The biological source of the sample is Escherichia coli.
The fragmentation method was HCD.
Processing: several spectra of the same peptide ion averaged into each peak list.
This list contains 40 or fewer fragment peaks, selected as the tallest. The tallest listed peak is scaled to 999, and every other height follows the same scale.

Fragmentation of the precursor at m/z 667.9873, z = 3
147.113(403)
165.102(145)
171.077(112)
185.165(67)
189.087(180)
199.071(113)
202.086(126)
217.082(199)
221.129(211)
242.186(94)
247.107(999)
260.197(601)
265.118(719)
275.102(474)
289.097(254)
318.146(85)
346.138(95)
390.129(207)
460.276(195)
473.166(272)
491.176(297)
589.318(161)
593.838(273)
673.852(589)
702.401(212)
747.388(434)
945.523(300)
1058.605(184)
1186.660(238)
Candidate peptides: {"EYDTFC[Carbamidomethyl]GAIDKIEAELK": "low, 50%", "EYDTFC[Carbamidomethyl]GAIDKLEAELK": "low, 50%"}
Annotation (top candidate):
  147.113 y1+
  260.197 y2+
  460.276 y4+
  589.318 y5+
  702.401 y6+
  945.523 y8+
  1058.605 y9+
  1186.660 y11+
  593.838 y11++
  673.852 y12++
  747.388 y13++
  242.186 y2-H2O+
  275.102 b2-H2O+
  390.129 b3-H2O+
  491.176 b4-H2O+
  265.118 a2+
  189.087 int(DT-CO)
  199.071 int(DT-H2O)
  217.082 int(DT)
  289.097 int(C[Carbamidomethyl]GA)